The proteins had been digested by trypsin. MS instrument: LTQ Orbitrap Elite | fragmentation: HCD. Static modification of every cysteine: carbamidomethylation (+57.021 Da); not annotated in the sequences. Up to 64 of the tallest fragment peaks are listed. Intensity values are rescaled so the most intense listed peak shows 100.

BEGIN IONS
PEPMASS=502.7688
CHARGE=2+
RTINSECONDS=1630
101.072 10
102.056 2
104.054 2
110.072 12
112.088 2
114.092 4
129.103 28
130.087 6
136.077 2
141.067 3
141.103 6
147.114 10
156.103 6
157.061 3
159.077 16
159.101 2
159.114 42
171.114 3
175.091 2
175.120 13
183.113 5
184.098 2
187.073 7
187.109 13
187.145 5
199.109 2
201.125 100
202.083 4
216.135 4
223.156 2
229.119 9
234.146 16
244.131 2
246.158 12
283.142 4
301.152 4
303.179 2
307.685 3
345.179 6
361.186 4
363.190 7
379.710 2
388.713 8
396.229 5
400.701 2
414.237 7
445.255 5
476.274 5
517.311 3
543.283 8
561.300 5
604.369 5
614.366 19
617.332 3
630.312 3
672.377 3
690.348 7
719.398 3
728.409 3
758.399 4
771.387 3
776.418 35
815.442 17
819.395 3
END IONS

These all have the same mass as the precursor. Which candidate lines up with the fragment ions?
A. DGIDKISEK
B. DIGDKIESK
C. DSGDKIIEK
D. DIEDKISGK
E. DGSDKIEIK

It is B, DIGDKIESK. Series b and y, matched ions: 6 for A, 11 for B, 2 for C, 5 for D and 2 for E.

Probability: 99%
Peaks accounted for: 201.125 is a2, 776.418 is y7, 129.103 is y1-H2O, 234.146 is y2, 147.114 is y1, 229.119 is b2, 388.713 is y7++, 414.237 is internal-IGDK, 363.190 is y3, 130.087 is y1-NH3, 345.179 is y3-H2O, 445.255 is y8++, 476.274 is y4, 604.369 is y5, 216.135 is y2-H2O, 301.152 is internal-GDK, 719.398 is y6, 171.114 is internal-IG, 771.387 is b7, 379.710 is y7-H2O++, 102.056 is immonium E, 244.131 is internal-DK